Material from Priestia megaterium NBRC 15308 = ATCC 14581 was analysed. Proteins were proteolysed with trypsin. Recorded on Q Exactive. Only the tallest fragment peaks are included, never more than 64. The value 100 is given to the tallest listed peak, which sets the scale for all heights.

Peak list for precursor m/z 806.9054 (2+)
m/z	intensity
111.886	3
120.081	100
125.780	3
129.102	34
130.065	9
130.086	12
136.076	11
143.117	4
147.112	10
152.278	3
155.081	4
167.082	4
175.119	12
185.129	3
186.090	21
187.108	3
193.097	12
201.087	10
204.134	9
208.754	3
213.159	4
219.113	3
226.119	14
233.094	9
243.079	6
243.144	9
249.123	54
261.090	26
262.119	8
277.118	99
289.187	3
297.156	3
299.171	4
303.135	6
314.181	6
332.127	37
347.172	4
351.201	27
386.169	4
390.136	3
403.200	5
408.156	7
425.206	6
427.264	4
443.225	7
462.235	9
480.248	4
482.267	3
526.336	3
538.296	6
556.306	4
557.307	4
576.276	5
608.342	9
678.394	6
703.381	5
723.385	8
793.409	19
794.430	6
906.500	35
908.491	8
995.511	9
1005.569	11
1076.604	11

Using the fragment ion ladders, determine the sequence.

Precursor at m/z 806.9054 and 2+, hence neutral mass 1611.796 Da.

y ions read from the C-terminal end; the starting point is water plus a proton (19.018):
y1 147.112: +128.094 = K
y2 204.134: +57.022 = G
y3 351.201: +147.067 = F
y4 480.248: +129.047 = E
y5 608.342: +128.094 = K
y7 793.409: +185.067 = perhaps A + N, or G + Q (order unknown)
y8 906.500: +113.091 = L/I
y9 1005.569: +99.069 = V
y10 1076.604: +71.035 = A
Delta mass, final y ion to intact peptide (MH+): 536.20 = a gap that this step does not resolve

The b series goes from the N-terminus, and its starting value is a proton (1.007):
b2 277.118: +276.111 = perhaps E + F (order unknown)
b3 408.156: +131.038 = M

b 408.156 plus y 1076.604 differs from the neutral mass plus two protons by 129.05 = E

That gives <gap 276.111>MEAVL<gap 185.067>KEFGK; these steps do not settle the rest. I and L are not distinguished.

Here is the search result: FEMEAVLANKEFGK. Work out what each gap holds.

276.111 = FE (calculated 276.111)
185.067 = AN (calculated 185.080)
Peptide mass: 1611.797 Da (calculated).

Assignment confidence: high
Annotation: y1 at 147.112 | y2 at 204.134 | y3 at 351.201 | y4 at 480.248 | y5 at 608.342 | y7 at 793.409 | y8 at 906.500 | y9 at 1005.569 | y10 at 1076.604 | b2 at 277.118 | b3 at 408.156 | y1-18 at 129.102 | y1-17 at 130.086 | y2-17 at 187.108 | y4-18 at 462.235 | a2 at 249.123 | int(LA) at 185.129 | int(EA) at 201.087 | int(VL) at 213.159 | int(EM-28) at 233.094 | int(EM-18) at 243.079 | int(NK) at 243.144 | int(EM) at 261.090 | int(LAN) at 299.171 | int(ANK) at 314.181 | int(MEA) at 332.127 | int(LANK) at 427.264 | int(ANKE) at 443.225 | imm(F) at 120.081